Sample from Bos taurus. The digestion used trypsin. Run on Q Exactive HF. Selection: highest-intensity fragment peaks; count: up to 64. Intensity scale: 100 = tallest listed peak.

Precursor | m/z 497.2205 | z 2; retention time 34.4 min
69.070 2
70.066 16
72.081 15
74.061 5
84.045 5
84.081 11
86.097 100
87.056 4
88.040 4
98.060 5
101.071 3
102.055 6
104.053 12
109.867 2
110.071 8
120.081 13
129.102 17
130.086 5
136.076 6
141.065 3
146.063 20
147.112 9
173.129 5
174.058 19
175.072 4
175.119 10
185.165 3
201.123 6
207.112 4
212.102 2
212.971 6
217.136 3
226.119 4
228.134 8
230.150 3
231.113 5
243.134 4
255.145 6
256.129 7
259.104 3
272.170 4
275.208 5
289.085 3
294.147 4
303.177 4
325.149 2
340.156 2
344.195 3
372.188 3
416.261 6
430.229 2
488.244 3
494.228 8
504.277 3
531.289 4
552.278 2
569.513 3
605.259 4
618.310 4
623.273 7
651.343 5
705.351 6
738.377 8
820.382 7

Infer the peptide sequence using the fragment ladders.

For precursor m/z 497.2205 and charge 2+: neutral mass 992.426 Da.

In the y series, reading runs from the C-terminus and begins at water plus a proton (19.018):
y1 175.119: +156.101 = R
y2 303.177: +128.058 = Q
y3 416.261: +113.084 = L/I
y4 531.289: +115.028 = D
y 705.351: +174.062 = tentatively C(+71.04), or S + S
y 820.382: +115.031 = D
Last y ion to whole peptide (MH+): 173.05 = M with the terminal +42.01

We read the b series from the N-terminus, starting from a proton (1.007):
b1 174.058: +173.051 = M with the terminal +42.01
b2 289.085: +115.027 = D

Result: (ac)-MD{174.062}DLQR, incomplete where a mass is shown. Any L could be I.

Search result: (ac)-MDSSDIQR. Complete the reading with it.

SS accounts for the 174.062 gap (calc. 174.064).
Calculated mass 992.423 Da; observed 992.426 Da.

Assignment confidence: 99%
Labelled peaks:
84.045 → imm Q-NH3
86.097 → imm L/I
88.040 → imm D
101.071 → imm Q
104.053 → imm M
146.063 → a1
174.058 → b1
175.072 → internal SS
175.119 → y1
289.085 → b2
303.177 → y2
416.261 → y3
531.289 → y4
705.351 → y6
820.382 → y7